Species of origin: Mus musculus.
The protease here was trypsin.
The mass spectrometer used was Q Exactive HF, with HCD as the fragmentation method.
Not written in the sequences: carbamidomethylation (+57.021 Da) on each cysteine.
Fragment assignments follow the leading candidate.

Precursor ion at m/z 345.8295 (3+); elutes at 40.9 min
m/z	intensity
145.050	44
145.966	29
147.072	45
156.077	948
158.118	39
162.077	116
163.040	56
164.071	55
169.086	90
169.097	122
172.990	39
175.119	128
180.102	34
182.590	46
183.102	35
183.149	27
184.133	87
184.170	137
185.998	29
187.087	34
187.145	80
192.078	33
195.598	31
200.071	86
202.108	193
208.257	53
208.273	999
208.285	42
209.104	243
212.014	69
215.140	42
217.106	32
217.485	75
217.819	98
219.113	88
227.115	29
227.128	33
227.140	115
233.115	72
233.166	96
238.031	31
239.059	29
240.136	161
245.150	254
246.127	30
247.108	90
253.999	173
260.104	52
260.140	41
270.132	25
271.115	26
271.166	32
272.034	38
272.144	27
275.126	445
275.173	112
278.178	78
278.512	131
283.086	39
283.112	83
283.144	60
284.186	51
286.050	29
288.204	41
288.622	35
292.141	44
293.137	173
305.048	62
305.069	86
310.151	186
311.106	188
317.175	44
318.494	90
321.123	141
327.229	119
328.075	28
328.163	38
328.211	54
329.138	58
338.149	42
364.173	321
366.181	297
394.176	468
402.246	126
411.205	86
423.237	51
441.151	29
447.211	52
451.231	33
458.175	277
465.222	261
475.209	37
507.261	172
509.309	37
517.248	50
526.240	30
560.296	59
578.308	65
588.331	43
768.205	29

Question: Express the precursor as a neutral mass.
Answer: 1034.467 Da [(m/z − 1.00728) × 3].

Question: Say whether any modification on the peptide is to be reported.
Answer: Yes, the peptide bears oxidation on M1.

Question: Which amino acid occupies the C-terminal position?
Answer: That is histidine (H).

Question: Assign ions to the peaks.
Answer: 156.077 = y1; 293.137 = y2; 147.072 = y2++; 364.173 = y3; 182.590 = y3++; 465.222 = y4; 233.115 = y4++; 578.308 = y5; 311.106 = b2; 458.175 = b3; 275.126 = y2-H2O; 447.211 = y4-H2O; 560.296 = y5-H2O; 247.108 = b2-CH4SO; 394.176 = b3-CH4SO; 507.261 = b4-CH4SO; 283.112 = a2; 292.141 = int TAH-H2O; 310.151 = int TAH; 423.237 = int LTAH

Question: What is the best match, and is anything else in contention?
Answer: M[+15.9949]YFLTAHH
Estimated confidence: 0.99
Lower-ranked matches: none found

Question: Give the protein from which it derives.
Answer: Protease 1 (P15636, Achromobacter lyticus), residues 255 to 262.